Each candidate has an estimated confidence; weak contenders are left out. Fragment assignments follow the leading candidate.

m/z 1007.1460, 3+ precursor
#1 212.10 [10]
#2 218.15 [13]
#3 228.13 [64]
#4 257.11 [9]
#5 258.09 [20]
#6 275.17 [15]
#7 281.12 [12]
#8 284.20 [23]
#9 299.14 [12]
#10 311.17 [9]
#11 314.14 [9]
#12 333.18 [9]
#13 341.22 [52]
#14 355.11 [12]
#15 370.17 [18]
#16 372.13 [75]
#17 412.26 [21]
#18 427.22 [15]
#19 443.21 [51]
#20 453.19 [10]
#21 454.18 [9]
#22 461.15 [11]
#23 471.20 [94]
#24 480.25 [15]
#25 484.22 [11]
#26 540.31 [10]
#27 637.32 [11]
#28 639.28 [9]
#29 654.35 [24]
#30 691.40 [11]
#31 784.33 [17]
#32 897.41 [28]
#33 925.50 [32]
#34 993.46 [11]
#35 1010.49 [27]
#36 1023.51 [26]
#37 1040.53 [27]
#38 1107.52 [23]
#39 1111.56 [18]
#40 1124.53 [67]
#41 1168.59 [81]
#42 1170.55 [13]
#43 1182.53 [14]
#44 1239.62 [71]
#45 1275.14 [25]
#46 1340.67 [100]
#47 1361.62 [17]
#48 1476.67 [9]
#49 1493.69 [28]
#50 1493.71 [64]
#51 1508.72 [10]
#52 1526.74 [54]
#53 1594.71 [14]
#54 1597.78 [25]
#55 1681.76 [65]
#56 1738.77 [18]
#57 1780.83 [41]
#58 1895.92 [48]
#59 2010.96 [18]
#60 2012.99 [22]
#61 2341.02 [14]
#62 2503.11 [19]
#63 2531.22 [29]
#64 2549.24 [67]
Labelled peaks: y6 at 691.40; y8 +SF at 925.50; y9 +D at 1040.53; y10 +A at 1111.56; y11 +G at 1168.59; y12 +A at 1239.62; y13 +T at 1340.67; y14 +W at 1526.74; y15 +A at 1597.78; y18 +PSN at 1895.92; y24 at 2549.24; y24²⁺ at 1275.14; b2 +C[+57.0215]P at 258.09; b3 +N at 372.13; b4 +V at 471.20; b7 +PSE at 784.33; b8 +L at 897.41; b9 +L at 1010.49; b10 +N at 1124.53; b14 at 1493.71; b16 +WT at 1780.83; y9-NH3 at 1023.51; y14-H2O at 1508.72; y24-H2O at 2531.22; b3-NH3 at 355.11; b4-H2O at 453.19; b4-NH3 at 454.18; b9-NH3 at 993.46; b10-NH3 at 1107.52; b14-NH3 at 1476.67; a4 at 443.21; internal-PN at 212.10; internal-LN at 228.13; internal-NPS-H2O at 281.12; internal-NPS at 299.14; internal-PNV at 311.17; internal-PSE at 314.14; internal-LLN at 341.22; internal-PSNA at 370.17; internal-PSELLN at 654.35
Proposed peptide: C[+57.0215]PNVPSELLNPSNAWTAGADSFSTEVKK, 0.90
Formula: C131H203N35O45S | Calculated mass: 3018.4393 Da | Bonds covered: 16 of 27 | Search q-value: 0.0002 | Neutral mass: 3018.416 Da | Order not shown by the fragments: C1-P2, P5-E7, P11-N13, S21-F22, S23-K28

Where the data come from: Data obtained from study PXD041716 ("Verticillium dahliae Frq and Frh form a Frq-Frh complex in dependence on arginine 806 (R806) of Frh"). Organism of origin: Verticillium dahliae JR2. Experimental condition: strain: JR2; material: mycelium; medium: simulated xylem medium; time: 2 days; extract: GFP pull-down eluate. Digestion protease: trypsin. The data come from Q Exactive HF. These are deconvoluted peaks, so an ion of higher charge, the precursor included, can appear at its 1+ m/z.